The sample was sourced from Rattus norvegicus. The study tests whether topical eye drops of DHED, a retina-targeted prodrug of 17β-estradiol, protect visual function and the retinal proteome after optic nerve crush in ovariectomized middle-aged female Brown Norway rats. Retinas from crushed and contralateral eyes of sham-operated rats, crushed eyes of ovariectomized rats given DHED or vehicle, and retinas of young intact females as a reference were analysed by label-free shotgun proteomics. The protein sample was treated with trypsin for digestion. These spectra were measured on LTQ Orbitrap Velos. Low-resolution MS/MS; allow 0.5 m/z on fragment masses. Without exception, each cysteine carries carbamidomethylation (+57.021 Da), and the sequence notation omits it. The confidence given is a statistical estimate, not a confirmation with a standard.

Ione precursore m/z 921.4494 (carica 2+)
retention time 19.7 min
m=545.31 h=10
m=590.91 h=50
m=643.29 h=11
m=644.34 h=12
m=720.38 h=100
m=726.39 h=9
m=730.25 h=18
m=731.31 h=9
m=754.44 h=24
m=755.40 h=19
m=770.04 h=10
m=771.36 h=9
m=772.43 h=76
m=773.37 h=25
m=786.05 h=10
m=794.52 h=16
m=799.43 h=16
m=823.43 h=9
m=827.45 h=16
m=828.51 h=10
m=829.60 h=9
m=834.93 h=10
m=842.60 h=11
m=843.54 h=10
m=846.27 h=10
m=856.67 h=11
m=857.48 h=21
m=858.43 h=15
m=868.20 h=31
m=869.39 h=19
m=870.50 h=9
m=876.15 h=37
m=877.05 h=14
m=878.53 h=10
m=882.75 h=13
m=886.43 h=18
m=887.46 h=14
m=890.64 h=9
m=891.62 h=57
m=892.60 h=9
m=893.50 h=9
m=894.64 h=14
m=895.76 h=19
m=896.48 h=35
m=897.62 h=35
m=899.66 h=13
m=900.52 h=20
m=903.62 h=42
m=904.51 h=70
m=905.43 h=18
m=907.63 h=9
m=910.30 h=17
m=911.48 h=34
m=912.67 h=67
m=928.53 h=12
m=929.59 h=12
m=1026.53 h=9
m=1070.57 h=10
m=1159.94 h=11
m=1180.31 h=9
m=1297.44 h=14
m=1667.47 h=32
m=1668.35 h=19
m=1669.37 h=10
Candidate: ALSTCEHDRQVLQER (almost certain, 99%)
Elemental formula: C74H124N26O27S
Intensity explained: 28%
Cleavages seen: 7 of 14
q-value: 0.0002
Source protein: Ciliary rootlet coiled-coil, rootletin (Crocc, A0A8I5ZN13)
Organism: Rattus norvegicus
Order not fixed by the main ion series: A1-S3, T4-E6, Q10-V11, L12-Q13, E14-R15
Marked peaks:
m=545.31 h=10 <y4>
m=590.91 h=50 <y9++>
m=643.29 h=11 <?>
m=644.34 h=12 <y5 or b6-H2O>
m=720.38 h=100 <?>
m=726.39 h=9 <?>
m=730.25 h=18 <?>
m=731.31 h=9 <?>
m=754.44 h=24 <y6-H2O>
m=755.40 h=19 <?>
m=770.04 h=10 <b13++>
m=771.36 h=9 <?>
m=772.43 h=76 <y6>
m=773.37 h=25 <y6 isotope>
m=786.05 h=10 <y12++>
m=794.52 h=16 <?>
m=799.43 h=16 <b7>
m=823.43 h=9 <?>
m=827.45 h=16 <?>
m=828.51 h=10 <?>
m=829.60 h=9 <?>
m=834.93 h=10 <?>
m=842.60 h=11 <?>
m=843.54 h=10 <?>
m=846.27 h=10 <?>
m=856.67 h=11 <?>
m=857.48 h=21 <?>
m=858.43 h=15 <?>
m=868.20 h=31 <?>
m=869.39 h=19 <?>
m=870.50 h=9 <?>
m=876.15 h=37 <?>
m=877.05 h=14 <?>
m=878.53 h=10 <?>
m=882.75 h=13 <?>
m=886.43 h=18 <?>
m=887.46 h=14 <?>
m=890.64 h=9 <?>
m=891.62 h=57 <?>
m=892.60 h=9 <?>
m=893.50 h=9 <?>
m=894.64 h=14 <?>
m=895.76 h=19 <?>
m=896.48 h=35 <b8-H2O>
m=897.62 h=35 <?>
m=899.66 h=13 <?>
m=900.52 h=20 <?>
m=903.62 h=42 <?>
m=904.51 h=70 <?>
m=905.43 h=18 <?>
m=907.63 h=9 <?>
m=910.30 h=17 <?>
m=911.48 h=34 <?>
m=912.67 h=67 <precursor-H2O++>
m=928.53 h=12 <y7>
m=929.59 h=12 <?>
m=1026.53 h=9 <y8-NH3>
m=1070.57 h=10 <b9>
m=1159.94 h=11 <?>
m=1180.31 h=9 <?>
m=1297.44 h=14 <b11>
m=1667.47 h=32 <?>
m=1668.35 h=19 <?>
m=1669.37 h=10 <?>